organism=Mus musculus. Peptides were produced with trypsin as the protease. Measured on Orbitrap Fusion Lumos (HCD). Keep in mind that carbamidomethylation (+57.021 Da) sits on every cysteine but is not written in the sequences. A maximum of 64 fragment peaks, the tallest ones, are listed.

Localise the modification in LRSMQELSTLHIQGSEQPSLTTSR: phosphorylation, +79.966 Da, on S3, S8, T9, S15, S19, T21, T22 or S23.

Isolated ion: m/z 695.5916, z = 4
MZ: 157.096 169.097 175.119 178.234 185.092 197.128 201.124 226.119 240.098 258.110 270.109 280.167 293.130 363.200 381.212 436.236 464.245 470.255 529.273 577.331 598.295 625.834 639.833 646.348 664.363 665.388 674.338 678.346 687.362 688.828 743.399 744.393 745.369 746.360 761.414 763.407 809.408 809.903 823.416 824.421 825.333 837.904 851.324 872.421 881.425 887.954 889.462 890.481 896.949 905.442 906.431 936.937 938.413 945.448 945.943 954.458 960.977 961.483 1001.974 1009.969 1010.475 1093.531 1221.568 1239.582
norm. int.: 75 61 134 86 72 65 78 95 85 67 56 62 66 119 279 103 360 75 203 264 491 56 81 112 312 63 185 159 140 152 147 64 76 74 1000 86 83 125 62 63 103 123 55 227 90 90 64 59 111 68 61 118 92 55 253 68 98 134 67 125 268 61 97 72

Looking at b6 at 825.333 and b7 at 938.413, the match is with S3, not with S8. Ion evidence (b6 at 825.333 and b7 at 938.413) fits S3, not T9. Fits S3, not S15: b11++ at 688.828, b6 at 825.333 and b14++ at 837.904. site: S3 | peptide: LRS(+79.97)MQELSTLHIQGSEQPSLTTSR.

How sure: 0.95
Interpreted peaks:
| m/z | ion |
|---|---|
| 157.096 | int PS-CO |
| 175.119 | y1 |
| 185.092 | int PS |
| 201.124 | int LS |
| 226.119 | int QP |
| 240.098 | int QE-H2O |
| 258.110 | int QE |
| 280.167 | y5-H2O++ |
| 363.200 | y3 |
| 381.212 | y7++ |
| 436.236 | y8-H2O++ |
| 464.245 | y4 |
| 470.255 | b4-H3PO4 |
| 577.331 | y5 |
| 639.833 | b11-H3PO4++ |
| 646.348 | y6-H2O |
| 664.363 | y6 |
| 688.828 | b11++ |
| 743.399 | y7-H2O |
| 744.393 | y7-NH3 |
| 745.369 | b12++ |
| 761.414 | y7 |
| 809.408 | b13++ |
| 809.903 | b13++ iso1 |
| 825.333 | b6 |
| 837.904 | b14++ |
| 872.421 | b15-H2O++ |
| 881.425 | b15++ |
| 889.462 | y8 |
| 896.949 | b16-H3PO4++ |
| 936.937 | b16-H2O++ |
| 938.413 | b7 |
| 945.943 | b16++ |
| 960.977 | b17-H3PO4++ |
| 961.483 | b17-H3PO4++ iso1 |
| 1009.969 | b17++ |
| 1010.475 | b17++ iso1 |
| 1221.568 | b10-H2O |
| 1239.582 | b10 |